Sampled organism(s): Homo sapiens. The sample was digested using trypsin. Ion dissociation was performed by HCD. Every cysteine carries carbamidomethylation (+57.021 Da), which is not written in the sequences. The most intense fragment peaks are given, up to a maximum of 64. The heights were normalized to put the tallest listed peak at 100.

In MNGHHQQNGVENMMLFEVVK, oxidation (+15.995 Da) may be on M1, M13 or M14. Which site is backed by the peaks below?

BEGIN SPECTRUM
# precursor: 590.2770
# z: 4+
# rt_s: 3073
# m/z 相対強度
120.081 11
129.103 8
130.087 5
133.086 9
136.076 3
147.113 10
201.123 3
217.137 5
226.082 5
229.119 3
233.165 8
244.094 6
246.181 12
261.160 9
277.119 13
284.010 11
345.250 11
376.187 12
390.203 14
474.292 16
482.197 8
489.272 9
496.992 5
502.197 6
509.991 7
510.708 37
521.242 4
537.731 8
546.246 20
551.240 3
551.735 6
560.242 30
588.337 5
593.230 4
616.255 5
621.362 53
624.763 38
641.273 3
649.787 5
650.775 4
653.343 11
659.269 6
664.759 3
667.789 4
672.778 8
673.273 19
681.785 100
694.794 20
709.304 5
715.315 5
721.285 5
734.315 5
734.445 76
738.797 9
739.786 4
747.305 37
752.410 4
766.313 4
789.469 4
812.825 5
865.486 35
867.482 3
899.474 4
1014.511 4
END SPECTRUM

Putting the modification on M1 matches b9++ at 510.708, b11++ at 624.763 and b12++ at 681.785; putting it on M13 does not. The modification must be on M1, not on M14, to fit b11++ at 624.763, b12++ at 681.785 and b13++ at 747.305. Localized to M1: M(ox)NGHHQQNGVENMMLFEVVK.

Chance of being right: 99%
Explained peaks:
immonium F	120.081
y1-H2O	129.103
y1-NH3	130.087
y1	147.113
int. VE-CO	201.123
int. EN-H2O	226.082
int. VE	229.119
int. LF-CO	233.165
int. EN	244.094
y2	246.181
int. LF	261.160
int. FE	277.119
y3	345.250
int. FEV	376.187
int. LFE	390.203
y4	474.292
b8++	482.197
int. LFEV	489.272
b9-NH3++	502.197
b9++	510.708
int. MLFE	521.242
b10-H2O++	551.240
b10-NH3++	551.735
b10++	560.242
b5	593.230
b11-NH3++	616.255
y5	621.362
b11++	624.763
b12-H2O++	672.778
b12-NH3++	673.273
b12++	681.785
b6	721.285
y6	734.445
b13-NH3++	738.797
b13++	747.305
b14++	812.825
y7	865.486